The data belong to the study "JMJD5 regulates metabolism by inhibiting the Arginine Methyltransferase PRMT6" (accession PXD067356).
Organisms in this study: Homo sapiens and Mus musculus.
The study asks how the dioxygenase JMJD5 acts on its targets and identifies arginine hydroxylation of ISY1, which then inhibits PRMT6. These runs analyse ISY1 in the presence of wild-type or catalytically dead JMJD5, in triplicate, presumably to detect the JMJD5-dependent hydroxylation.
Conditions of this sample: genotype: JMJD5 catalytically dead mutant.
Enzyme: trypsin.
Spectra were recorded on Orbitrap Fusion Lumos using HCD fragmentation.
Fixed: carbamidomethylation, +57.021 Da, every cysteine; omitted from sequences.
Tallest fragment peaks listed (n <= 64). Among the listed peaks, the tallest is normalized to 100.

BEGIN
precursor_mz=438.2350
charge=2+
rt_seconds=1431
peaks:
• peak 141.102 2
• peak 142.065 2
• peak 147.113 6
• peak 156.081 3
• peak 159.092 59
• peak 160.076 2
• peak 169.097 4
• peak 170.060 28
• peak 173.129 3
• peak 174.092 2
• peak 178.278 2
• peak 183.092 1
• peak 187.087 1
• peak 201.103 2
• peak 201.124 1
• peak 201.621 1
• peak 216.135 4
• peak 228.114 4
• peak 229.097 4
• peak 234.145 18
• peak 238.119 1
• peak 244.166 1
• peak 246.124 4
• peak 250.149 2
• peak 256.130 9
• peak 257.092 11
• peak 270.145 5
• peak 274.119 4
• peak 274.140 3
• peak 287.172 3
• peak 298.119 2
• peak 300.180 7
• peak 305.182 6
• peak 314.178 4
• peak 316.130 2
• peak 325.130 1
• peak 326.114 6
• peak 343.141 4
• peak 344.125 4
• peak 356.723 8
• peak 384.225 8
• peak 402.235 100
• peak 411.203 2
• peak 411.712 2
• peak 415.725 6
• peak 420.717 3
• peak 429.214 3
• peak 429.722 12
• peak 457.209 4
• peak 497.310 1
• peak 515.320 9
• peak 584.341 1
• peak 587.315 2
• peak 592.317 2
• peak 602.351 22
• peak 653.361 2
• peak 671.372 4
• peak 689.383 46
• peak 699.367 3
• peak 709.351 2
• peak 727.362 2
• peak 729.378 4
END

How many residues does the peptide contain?
Peptide length = 8 residues.

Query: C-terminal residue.
Lysine, K.

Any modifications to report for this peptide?
No.

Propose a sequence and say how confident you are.
WSSIPASK, very high, 99%

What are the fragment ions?
141.102	int PA-CO
147.113	y_1
159.092	imm(W)
169.097	int PA
173.129	int SI-CO
201.124	int SI
201.621	y_4++
216.135	y_2-H2O
234.145	y_2
238.119	int PAS-H2O
246.124	a_2
256.130	int PAS
274.119	b_2
287.172	y_3-H2O
305.182	y_3
343.141	b_3-H2O
384.225	y_4-H2O
402.235	y_4
429.722	prec-NH3++
497.310	y_5-H2O
515.320	y_5
584.341	y_6-H2O
602.351	y_6
671.372	y_7-H2O
689.383	y_7

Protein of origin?
Rab-like protein 6 (RABL6, Q3YEC7, Homo sapiens), residues 498 to 505.

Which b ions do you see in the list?
b2.